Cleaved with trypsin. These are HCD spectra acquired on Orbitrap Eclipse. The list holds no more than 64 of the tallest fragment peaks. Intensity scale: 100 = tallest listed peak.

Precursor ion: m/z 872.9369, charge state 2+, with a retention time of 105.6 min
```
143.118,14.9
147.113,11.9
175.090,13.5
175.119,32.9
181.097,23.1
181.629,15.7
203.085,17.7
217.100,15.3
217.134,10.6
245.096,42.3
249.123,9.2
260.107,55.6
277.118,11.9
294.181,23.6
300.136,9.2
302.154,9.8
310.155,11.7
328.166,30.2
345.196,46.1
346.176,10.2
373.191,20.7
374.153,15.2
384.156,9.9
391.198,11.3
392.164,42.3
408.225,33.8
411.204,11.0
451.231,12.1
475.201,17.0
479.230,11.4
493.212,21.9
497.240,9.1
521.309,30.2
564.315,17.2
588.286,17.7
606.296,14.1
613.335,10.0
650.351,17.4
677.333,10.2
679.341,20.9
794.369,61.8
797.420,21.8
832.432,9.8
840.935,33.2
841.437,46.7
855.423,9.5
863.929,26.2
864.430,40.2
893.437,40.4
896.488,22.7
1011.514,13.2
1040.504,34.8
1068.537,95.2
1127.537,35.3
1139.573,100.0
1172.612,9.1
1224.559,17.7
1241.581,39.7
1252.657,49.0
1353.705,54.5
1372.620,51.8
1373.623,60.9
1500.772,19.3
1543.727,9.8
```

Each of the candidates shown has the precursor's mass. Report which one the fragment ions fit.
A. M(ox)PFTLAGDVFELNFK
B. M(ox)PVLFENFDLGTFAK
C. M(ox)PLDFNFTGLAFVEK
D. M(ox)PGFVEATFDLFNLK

M(ox)PFTLAGDVFELNFK, labeled A.

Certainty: 0.99
Fragment assignments: 1139.573 y10+; 1068.537 y9+; 1353.705 y12+; 1252.657 y11+; 841.437 precursor-CH4SO++ iso1; 392.164 b3+; 245.096 b2+; 864.430 precursor-H2O++ iso1; 408.225 y3+; 840.935 precursor-CH4SO++; 328.166 b3-CH4SO+; 521.309 y4+; 863.929 precursor-H2O++; 294.181 y2+; 181.097 b2-CH4SO+; 896.488 y7+; 493.212 b4+; 797.420 y6+; 1500.772 y13+; 1224.559 b11+; 588.286 b5-H2O+; 650.351 y5+; 475.201 b4-H2O+; 217.100 a2+; 374.153 b3-H2O+; 606.296 b5+; 1011.514 y8+; 147.113 y1+; 277.118 int FE; 391.198 y3-NH3+; 346.176 int PFT; 677.333 b6+; 613.335 b6-CH4SO+; 249.123 int FT